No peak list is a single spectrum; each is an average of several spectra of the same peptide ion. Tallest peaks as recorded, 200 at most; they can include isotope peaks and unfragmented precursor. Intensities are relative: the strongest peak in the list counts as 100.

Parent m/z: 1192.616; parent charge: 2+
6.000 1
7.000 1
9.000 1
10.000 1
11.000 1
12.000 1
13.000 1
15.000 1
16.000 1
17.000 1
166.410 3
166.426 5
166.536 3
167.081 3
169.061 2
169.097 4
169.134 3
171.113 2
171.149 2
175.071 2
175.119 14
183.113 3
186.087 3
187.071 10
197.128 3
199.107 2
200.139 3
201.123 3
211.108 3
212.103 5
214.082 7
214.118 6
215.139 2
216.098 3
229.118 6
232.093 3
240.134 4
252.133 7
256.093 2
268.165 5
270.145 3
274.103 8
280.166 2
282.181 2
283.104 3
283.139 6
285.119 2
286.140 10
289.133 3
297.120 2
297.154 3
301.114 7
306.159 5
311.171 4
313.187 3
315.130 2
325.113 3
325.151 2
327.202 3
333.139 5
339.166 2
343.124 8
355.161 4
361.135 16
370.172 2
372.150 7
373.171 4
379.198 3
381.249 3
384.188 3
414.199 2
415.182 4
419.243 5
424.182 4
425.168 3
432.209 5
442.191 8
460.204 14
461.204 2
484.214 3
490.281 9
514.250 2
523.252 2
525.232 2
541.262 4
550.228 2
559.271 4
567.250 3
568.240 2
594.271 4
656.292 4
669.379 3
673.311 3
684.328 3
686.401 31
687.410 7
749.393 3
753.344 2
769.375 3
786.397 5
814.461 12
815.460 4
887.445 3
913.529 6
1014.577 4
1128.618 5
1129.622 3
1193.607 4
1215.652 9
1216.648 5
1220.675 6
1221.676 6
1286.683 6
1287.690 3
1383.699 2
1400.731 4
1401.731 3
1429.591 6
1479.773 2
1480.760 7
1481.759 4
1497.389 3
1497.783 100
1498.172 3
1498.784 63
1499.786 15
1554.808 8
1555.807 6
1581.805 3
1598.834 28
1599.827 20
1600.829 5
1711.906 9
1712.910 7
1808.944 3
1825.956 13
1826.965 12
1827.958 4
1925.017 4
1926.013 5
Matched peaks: 175.119 = y1+, 306.159 = y2+, 419.243 = y3+, 490.281 = y4+, 686.401 = y6+, 814.461 = y7+, 913.529 = y8+, 1014.577 = y9+, 1128.618 = y10+, 1215.652 = y11+, 1286.683 = y12+, 1400.731 = y13+, 1497.783 = y14+, 749.393 = y14++, 1598.834 = y15+, 1711.906 = y16+, 1825.956 = y17+, 1925.017 = y18+, 175.071 = b2+, 232.093 = b3+, 361.135 = b4+, 460.204 = b5+, 559.271 = b6+, 673.311 = b7+, 786.397 = b8+, 887.445 = b9+, 289.133 = y2-NH3+, 669.379 = y6-NH3+, 1383.699 = y13-NH3+, 1479.773 = y14-H2O+, 1480.760 = y14-NH3+, 1581.805 = y15-NH3+, 1808.944 = y17-NH3+, 214.082 = b3-H2O+, 343.124 = b4-H2O+, 442.191 = b5-H2O+, 541.262 = b6-H2O+, 656.292 = b7-NH3+, 769.375 = b8-NH3+, 333.139 = a4+, 432.209 = a5+, 169.061 = internal GE-H2O, 169.134 = internal PV-CO, 171.113 = internal VA, 183.113 = internal TV-H2O, 186.087 = internal NA, 187.071 = internal GE, 197.128 = internal PV, 199.107 = internal TP, 201.123 = internal TV, 211.108 = internal EV-H2O, 212.103 = internal PN, 214.118 = internal VN, 215.139 = internal LT, 216.098 = internal NT, 229.118 = internal EV, 256.093 = internal SGE-H2O, 268.165 = internal PVA, 274.103 = internal SGE, 283.139 = internal PNA, 286.140 = internal GEV, 313.187 = internal VVN, 327.202 = internal VNL, 370.172 = internal PNAS, 373.171 = internal SGEV, 381.249 = internal PVAL, 384.188 = internal TPNA, 484.214 = internal PNASN, 461.204 = b5+ M+1, 687.410 = y6+ M+1, 815.460 = y7+ M+1, 1129.622 = y10+ M+1, 1216.648 = y11+ M+1, 1287.690 = y12+ M+1, 1401.731 = y13+ M+1, 1481.759 = y14-NH3+ M+1, 1498.784 = y14+ M+1, 1499.786 = y14+ M+2, 1599.827 = y15+ M+1, 1600.829 = y15+ M+2, 1712.910 = y16+ M+1, 1826.965 = y17+ M+1, 1827.958 = y17+ M+2, 1926.013 = y18+ M+1
Best candidate: SSGEVVNLTPNASNTVQPVALMR, probability 99%
PTMs: none | Molecular formula: C100H170N30O35S | Calculated monoisotopic mass: 2383.2166 Da | Share of listed intensity explained: 80% | Cleavages seen: 20 of 22 | Stretches of unproven order: P18-V19

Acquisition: Source species: Escherichia coli. The spectra were recorded with HCD fragmentation.